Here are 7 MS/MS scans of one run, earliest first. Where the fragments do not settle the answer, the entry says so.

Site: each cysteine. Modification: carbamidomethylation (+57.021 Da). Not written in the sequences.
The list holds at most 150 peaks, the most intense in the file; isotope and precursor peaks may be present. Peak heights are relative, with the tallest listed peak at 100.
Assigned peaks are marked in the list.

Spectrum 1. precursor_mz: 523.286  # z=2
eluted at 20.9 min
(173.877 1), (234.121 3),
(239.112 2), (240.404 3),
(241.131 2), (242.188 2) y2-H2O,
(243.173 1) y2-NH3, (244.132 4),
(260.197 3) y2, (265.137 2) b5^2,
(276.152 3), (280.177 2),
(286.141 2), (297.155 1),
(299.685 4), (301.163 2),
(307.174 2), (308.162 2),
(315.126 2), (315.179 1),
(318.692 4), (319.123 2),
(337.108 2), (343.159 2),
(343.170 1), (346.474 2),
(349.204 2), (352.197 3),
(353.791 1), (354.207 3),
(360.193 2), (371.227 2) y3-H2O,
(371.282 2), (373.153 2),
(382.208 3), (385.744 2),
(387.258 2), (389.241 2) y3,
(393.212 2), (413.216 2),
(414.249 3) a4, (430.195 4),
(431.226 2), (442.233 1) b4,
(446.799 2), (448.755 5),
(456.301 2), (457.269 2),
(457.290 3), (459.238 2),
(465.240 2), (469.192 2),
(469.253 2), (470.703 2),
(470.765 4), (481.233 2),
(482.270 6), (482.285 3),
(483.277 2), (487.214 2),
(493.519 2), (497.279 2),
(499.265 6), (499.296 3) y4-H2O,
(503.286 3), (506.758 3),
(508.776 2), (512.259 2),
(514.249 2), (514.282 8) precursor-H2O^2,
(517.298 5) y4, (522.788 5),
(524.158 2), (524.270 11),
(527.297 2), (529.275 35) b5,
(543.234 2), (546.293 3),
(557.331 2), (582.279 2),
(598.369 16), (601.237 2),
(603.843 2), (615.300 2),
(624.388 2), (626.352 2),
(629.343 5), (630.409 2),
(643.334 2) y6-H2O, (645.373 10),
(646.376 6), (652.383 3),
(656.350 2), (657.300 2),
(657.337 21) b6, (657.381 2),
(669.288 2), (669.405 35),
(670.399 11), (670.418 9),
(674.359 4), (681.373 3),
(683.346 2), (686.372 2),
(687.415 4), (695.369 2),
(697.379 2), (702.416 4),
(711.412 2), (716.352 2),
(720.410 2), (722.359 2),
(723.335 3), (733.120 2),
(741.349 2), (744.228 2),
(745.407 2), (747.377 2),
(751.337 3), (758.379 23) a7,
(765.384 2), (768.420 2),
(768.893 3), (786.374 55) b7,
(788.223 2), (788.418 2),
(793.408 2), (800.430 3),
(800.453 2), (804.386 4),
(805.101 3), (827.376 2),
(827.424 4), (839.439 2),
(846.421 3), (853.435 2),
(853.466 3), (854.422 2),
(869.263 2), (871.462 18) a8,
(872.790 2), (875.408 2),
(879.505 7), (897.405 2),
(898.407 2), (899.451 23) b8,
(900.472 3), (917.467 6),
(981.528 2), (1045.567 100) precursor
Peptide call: DRLGSQELK [70%]

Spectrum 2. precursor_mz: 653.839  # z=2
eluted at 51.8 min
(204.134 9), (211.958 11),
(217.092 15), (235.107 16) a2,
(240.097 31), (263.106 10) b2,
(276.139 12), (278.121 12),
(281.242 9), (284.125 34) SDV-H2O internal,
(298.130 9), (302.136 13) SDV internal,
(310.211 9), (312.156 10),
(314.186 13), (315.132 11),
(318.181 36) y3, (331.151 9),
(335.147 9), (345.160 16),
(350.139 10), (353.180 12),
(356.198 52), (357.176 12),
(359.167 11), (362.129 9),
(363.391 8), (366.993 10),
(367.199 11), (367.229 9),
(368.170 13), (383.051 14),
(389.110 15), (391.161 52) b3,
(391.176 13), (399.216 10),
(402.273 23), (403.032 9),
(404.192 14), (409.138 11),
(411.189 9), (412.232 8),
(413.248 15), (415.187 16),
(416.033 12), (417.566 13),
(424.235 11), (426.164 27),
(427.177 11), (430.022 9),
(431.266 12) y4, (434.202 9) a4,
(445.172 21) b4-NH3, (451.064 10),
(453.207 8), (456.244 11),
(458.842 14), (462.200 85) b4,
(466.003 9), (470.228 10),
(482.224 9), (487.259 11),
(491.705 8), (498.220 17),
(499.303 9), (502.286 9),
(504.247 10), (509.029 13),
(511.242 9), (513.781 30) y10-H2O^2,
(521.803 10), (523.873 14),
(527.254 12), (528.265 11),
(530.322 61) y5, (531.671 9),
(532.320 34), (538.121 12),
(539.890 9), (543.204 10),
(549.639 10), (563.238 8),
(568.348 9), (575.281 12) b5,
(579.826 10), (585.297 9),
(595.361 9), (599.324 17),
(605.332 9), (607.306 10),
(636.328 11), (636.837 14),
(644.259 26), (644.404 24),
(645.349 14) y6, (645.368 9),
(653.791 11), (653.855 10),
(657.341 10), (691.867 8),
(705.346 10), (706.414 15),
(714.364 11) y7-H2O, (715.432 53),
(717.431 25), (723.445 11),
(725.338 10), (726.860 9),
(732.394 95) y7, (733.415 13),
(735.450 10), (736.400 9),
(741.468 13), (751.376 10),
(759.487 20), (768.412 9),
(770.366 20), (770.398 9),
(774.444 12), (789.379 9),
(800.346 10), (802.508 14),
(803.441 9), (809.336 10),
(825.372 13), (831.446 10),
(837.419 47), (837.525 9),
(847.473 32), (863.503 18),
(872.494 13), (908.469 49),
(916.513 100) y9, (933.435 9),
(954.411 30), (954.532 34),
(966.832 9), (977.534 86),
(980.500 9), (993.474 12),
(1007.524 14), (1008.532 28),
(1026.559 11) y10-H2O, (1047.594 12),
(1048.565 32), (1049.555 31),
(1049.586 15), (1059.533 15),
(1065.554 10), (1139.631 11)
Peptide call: DFQAISDVIGNK [99%]
Elemental formula: C57H91N15O20; From protein: REST corepressor 1 (RCOR1, Q9UKL0); Stretches of unproven order: D1-F2, G10-K12

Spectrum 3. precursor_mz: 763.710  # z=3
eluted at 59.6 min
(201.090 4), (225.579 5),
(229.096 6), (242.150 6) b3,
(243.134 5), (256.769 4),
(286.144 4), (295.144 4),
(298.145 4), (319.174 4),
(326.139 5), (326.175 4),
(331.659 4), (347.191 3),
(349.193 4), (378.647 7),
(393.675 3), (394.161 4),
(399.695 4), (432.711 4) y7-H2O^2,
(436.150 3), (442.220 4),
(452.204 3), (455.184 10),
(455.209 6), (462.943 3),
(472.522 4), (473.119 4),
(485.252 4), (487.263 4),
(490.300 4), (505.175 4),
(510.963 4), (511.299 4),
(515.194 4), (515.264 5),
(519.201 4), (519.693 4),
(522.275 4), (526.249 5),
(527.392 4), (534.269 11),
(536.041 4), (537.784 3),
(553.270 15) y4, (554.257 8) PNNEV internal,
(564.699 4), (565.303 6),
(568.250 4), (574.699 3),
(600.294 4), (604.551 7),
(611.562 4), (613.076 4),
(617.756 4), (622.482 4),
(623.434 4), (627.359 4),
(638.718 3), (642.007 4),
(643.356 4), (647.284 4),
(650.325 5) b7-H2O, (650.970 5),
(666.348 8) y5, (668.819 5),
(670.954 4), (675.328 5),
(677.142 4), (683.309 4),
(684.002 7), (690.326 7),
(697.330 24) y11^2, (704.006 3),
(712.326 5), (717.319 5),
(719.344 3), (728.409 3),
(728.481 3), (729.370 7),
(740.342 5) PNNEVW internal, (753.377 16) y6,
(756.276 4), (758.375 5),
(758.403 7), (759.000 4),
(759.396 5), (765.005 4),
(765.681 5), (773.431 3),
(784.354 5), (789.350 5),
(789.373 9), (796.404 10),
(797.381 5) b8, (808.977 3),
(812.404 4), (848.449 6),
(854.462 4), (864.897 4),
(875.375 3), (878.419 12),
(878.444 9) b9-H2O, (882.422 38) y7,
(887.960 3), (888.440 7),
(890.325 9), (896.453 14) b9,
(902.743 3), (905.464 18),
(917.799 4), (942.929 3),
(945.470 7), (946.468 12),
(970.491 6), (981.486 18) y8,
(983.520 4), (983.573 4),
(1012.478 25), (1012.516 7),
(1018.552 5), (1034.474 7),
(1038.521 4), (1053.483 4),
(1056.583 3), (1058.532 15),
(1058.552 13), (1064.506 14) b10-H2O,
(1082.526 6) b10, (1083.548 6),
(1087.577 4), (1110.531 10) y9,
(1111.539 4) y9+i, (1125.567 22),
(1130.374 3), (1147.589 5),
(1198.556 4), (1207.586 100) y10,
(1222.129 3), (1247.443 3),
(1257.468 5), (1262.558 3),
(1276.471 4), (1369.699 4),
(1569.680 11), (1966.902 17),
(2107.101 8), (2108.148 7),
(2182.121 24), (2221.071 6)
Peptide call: ALGTPNNEVWPEVESLQDYK [99%]
Elemental formula: C102H153N25O35; From protein: Cyclin-dependent kinase 1 (CDK1, P06493); Stretches of unproven order: A1-G3, T4-E8, Q17-K20

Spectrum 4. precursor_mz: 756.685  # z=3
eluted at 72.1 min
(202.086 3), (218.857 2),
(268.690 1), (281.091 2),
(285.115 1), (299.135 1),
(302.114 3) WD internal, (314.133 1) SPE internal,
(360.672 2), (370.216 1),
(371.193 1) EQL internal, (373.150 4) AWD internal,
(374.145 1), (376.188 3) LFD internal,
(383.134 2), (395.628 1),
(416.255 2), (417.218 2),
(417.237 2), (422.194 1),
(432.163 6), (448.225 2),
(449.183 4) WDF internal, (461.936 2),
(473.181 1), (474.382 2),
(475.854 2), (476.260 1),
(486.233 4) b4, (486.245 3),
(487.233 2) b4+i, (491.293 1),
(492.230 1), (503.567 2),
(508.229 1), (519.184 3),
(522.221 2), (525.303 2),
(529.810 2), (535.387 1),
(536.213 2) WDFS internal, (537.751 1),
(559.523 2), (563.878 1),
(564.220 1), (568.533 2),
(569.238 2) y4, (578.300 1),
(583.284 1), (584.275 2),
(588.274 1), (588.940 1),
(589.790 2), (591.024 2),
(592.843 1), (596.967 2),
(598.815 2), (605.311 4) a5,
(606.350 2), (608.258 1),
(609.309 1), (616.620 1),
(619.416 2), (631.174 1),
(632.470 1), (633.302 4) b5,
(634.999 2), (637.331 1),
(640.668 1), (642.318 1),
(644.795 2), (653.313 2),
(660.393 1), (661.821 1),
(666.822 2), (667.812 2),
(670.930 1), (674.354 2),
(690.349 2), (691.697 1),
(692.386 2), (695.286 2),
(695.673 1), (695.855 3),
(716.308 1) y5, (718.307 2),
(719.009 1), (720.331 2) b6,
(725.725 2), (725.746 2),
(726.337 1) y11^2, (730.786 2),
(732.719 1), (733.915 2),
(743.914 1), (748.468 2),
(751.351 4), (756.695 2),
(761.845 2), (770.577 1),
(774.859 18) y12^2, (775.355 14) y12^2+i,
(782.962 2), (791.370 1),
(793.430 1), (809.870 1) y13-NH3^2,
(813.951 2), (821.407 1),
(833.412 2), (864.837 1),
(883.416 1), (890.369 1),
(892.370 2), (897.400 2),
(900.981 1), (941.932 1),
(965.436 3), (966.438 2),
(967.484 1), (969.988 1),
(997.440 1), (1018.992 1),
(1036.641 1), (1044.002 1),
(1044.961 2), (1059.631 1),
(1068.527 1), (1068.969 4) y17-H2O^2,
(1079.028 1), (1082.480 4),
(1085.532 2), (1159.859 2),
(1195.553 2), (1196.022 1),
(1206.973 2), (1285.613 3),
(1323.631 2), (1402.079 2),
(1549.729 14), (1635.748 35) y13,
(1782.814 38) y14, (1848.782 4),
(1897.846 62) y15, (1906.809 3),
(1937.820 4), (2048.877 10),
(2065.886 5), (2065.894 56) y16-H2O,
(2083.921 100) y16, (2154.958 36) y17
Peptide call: LAWDFSPEQLDHLFDCFK [90%]
Elemental formula: C106H146N24O30S; From protein: Ubiquitin carboxyl-terminal hydrolase 9X (USP9X, Q93008); Stretches of unproven order: E8-L13, D15-K18

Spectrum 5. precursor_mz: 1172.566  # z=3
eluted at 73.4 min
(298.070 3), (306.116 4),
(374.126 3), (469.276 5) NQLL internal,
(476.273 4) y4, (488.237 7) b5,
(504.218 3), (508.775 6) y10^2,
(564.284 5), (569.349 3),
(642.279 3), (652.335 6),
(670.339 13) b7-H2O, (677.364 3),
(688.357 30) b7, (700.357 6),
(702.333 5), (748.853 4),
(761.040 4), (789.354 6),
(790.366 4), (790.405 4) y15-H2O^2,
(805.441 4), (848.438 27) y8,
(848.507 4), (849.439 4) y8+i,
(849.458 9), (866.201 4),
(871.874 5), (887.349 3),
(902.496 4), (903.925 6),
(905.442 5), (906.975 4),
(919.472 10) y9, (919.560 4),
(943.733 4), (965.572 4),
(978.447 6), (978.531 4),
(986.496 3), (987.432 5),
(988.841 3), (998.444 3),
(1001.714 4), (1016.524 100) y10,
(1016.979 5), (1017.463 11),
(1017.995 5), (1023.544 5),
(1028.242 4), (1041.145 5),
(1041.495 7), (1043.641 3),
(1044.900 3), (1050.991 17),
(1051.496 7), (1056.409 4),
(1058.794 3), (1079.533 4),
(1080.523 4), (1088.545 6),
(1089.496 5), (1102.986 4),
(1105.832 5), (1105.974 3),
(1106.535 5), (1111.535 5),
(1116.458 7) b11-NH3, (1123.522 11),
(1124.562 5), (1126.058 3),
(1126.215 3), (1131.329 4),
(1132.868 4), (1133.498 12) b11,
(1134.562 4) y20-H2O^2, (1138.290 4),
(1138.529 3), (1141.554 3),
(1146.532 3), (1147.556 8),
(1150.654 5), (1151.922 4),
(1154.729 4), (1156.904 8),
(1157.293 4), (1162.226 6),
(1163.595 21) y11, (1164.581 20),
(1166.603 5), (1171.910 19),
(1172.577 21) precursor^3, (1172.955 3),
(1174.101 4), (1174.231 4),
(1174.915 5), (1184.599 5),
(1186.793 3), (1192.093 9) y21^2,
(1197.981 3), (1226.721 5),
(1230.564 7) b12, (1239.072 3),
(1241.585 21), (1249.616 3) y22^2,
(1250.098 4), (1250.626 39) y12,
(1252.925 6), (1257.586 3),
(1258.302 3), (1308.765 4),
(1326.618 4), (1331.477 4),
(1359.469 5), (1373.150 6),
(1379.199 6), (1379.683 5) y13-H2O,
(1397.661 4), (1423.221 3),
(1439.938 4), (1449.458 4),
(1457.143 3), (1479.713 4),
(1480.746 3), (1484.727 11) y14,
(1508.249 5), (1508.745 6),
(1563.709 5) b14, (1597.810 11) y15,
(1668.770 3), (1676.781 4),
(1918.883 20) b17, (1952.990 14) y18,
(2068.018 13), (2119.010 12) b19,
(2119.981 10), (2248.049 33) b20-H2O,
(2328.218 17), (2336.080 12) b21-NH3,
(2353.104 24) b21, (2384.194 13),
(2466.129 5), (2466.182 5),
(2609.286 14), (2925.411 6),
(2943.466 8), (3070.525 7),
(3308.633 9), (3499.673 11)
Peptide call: LSGTESISENDPFWNQLLSFSFPAPTSSSELK [90%]
Elemental formula: C158H235N37O54; From protein: Dymeclin (DYM, Q7RTS9); Stretches of unproven order: L1-E5, S6-I7, S8-N10, F13-W14, N15-L17, P25-S28, S29-K32

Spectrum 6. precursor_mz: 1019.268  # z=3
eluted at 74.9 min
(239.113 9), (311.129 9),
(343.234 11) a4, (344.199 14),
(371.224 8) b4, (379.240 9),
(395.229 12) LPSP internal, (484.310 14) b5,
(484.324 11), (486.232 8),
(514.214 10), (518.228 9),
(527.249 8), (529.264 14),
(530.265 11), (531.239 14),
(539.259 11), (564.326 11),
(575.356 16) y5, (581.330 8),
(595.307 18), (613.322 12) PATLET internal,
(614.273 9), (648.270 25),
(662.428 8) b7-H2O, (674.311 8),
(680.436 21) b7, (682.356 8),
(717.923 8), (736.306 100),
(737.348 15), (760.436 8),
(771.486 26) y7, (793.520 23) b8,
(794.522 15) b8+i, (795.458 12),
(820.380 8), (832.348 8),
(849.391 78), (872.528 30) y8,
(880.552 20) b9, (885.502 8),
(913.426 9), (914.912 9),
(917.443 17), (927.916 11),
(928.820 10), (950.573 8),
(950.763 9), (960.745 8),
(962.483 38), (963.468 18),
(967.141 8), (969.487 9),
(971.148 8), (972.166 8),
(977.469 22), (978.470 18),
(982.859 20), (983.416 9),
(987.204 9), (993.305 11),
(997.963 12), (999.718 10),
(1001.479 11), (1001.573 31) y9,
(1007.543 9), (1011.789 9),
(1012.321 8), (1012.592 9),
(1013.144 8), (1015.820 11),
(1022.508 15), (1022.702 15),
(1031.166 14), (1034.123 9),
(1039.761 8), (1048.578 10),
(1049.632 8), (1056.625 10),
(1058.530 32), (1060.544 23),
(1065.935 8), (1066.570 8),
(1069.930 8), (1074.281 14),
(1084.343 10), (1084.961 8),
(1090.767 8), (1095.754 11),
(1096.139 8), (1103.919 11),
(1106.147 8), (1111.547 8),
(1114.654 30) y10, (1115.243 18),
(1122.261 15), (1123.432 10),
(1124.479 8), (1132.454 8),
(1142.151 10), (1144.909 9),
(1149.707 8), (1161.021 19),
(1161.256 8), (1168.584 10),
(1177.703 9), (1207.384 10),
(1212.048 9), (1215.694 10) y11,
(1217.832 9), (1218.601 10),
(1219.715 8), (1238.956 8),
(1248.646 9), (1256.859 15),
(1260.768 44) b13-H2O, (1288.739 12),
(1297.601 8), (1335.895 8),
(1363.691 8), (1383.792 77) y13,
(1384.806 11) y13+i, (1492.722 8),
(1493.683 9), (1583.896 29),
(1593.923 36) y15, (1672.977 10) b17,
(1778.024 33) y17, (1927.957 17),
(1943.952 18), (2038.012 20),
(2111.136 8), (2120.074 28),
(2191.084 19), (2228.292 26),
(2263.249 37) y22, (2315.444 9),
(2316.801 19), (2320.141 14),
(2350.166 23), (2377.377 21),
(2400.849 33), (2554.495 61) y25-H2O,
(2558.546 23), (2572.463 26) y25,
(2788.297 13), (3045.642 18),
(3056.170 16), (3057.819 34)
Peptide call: LGSLLPVLSPTSLPSPLPATLETPVPAFLK [90%]
Elemental formula: C145H239N31O40; From protein: Nestin (NES, P48681); Stretches of unproven order: L1-L4, P6-V7, P10-L13, P14-S15, P16-L17, P18-A19, P24-V25, P26-K30

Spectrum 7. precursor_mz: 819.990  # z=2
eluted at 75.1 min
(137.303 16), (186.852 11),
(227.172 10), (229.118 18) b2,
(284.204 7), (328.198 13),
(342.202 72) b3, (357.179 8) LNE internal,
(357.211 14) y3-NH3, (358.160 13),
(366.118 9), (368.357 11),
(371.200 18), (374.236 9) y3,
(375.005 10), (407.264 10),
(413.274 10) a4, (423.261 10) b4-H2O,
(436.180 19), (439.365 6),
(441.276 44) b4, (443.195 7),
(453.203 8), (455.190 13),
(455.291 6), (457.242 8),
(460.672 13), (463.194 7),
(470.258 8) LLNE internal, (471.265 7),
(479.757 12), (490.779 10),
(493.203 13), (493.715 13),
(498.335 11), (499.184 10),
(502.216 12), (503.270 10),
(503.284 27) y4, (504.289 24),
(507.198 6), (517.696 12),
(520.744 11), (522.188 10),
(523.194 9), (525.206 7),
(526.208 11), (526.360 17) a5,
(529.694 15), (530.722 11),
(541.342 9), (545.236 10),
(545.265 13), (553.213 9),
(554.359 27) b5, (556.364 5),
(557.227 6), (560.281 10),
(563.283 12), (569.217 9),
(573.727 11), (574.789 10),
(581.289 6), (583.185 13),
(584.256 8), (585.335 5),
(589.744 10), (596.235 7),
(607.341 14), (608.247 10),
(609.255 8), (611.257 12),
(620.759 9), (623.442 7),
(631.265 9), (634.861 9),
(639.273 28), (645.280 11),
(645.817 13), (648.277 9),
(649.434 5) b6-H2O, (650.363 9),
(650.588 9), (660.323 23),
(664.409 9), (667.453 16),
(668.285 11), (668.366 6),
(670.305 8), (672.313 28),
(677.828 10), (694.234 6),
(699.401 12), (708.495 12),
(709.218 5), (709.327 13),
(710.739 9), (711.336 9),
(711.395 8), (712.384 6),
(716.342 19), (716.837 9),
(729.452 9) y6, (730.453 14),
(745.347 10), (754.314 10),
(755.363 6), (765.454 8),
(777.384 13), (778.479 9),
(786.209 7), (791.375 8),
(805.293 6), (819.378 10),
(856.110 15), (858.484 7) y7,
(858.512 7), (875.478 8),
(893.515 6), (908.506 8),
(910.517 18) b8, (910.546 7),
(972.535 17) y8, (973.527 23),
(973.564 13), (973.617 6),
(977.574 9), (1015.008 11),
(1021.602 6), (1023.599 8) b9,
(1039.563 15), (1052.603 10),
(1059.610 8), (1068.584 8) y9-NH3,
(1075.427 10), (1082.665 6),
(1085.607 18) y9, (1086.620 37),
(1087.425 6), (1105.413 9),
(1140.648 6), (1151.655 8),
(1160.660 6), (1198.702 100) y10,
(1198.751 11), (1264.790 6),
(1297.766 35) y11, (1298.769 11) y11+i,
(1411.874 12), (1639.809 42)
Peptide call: DLLVLLNEILEQVK [99%]
Elemental formula: C75H131N17O23; From protein: Condensin complex subunit 3 (NCAPG, Q9BPX3); Stretches of unproven order: D1-L2, Q12-K14

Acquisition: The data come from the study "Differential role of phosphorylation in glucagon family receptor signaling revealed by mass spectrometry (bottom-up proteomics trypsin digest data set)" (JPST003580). The sample is from Homo sapiens. Sample conditions: strain: FreeStyle 293-F; material: cells; treatment: vehicle (DMSO); time: 10 min. The digest was prepared with trypsin.